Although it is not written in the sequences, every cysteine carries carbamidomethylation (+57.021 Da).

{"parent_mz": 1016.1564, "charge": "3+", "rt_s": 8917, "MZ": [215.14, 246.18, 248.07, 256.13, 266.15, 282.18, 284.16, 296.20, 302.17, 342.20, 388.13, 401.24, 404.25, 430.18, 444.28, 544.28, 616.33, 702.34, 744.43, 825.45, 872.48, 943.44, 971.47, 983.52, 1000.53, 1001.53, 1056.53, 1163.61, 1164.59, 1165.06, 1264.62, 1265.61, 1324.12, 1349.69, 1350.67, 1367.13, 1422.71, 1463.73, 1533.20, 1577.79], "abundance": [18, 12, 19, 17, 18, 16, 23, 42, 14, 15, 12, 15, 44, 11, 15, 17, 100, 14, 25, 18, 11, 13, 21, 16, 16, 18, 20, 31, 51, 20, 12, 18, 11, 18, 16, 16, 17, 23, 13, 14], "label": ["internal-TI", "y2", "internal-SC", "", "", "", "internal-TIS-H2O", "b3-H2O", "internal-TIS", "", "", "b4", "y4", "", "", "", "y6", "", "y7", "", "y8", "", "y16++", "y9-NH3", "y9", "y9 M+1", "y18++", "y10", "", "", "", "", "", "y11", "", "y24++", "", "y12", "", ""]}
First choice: VTISCSASQ(deam)GISN(deam)YLNWYQQKPDGTVK
Estimated confidence: tentative
Also possible: VTISCSASQ(deam)GISNYLNWYQ(deam)QKPDGTVK, speculative; VTISCSASQGISN(deam)YLNWYQQKPDGTVK as its M+1 isotope, speculative; VTISCSASQ(deam)GISNYLN(deam)WYQQKPDGTVK, speculative
Measured neutral mass: 3045.447 Da

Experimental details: enzyme=trypsin. Run on Q Exactive HF, fragmented with HCD.